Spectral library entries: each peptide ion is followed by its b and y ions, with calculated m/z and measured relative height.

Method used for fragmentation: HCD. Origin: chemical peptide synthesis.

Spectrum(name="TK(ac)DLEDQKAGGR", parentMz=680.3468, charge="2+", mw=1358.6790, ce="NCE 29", ions=[(175.119, 4, "y1"), (232.140, 3, "y2"), (272.160, 45, "b2"), (289.162, 18, "y3"), (360.199, 25, "y4"), (387.187, 46, "b3"), (487.257, 9, "y9(2+)"), (488.294, 12, "y5"), (500.271, 10, "b4"), (544.770, 18, "y10(2+)"), (616.353, 30, "y6"), (629.314, 7, "b5"), (629.823, 31, "y11(2+)"), (731.379, 34, "y7"), (744.341, 10, "b6"), (860.422, 36, "y8"), (872.400, 3, "b7"), (973.506, 33, "y9"), (1000.495, 1, "b8"), (1071.532, 13, "b9"), (1088.533, 100, "y10")])

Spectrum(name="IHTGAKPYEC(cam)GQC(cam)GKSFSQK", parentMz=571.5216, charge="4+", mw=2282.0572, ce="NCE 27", ions=[(147.113, 5, "y1"), (251.150, 41, "b2"), (352.198, 6, "b3"), (362.203, 2, "y3"), (434.737, 1, "b8(2+)"), (471.229, 1, "y8(2+)"), (480.257, 2, "b5"), (499.259, 3, "b9(2+)"), (509.272, 1, "y4"), (559.245, 12, "y14(3+)"), (563.261, 7, "b15(3+)"), (563.769, 2, "y10(2+)"), (596.304, 5, "y5"), (601.943, 1, "y15(3+)"), (608.352, 1, "b6"), (643.784, 3, "y11(2+)"), (644.629, 10, "y17(3+)"), (670.305, 2, "b18(3+)"), (671.814, 2, "b12(2+)"), (678.312, 100, "y18(3+)"), (708.306, 5, "y12(2+)"), (723.998, 5, "y19(3+)"), (781.420, 2, "y7"), (789.837, 3, "y13(2+)"), (838.364, 14, "y14(2+)"), (941.451, 1, "y8")])

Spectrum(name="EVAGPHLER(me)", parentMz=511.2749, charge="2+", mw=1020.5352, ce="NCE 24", ions=[(189.135, 9, "y1"), (229.118, 20, "b2"), (284.664, 4, "y4(2+)"), (300.155, 6, "b3"), (318.177, 6, "y2"), (333.190, 16, "y5(2+)"), (357.177, 3, "b4"), (361.701, 36, "y6(2+)"), (397.219, 100, "y7(2+)"), (431.261, 10, "y3"), (446.754, 18, "y8(2+)"), (568.320, 5, "y4"), (591.289, 3, "b6"), (665.373, 25, "y5"), (704.373, 3, "b7"), (722.394, 31, "y6"), (793.432, 54, "y7"), (833.415, 5, "b8")])

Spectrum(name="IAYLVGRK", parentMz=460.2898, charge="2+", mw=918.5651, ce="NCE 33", ions=[(147.113, 10, "y1"), (185.128, 41, "b2"), (230.156, 2, "y4(2+)"), (286.698, 8, "y5(2+)"), (303.214, 1, "y2"), (348.192, 25, "b3"), (360.235, 28, "y3"), (368.229, 29, "y6(2+)"), (403.748, 19, "y7(2+)"), (459.304, 84, "y4"), (461.276, 2, "b4"), (572.388, 71, "y5"), (735.451, 100, "y6"), (806.488, 65, "y7")])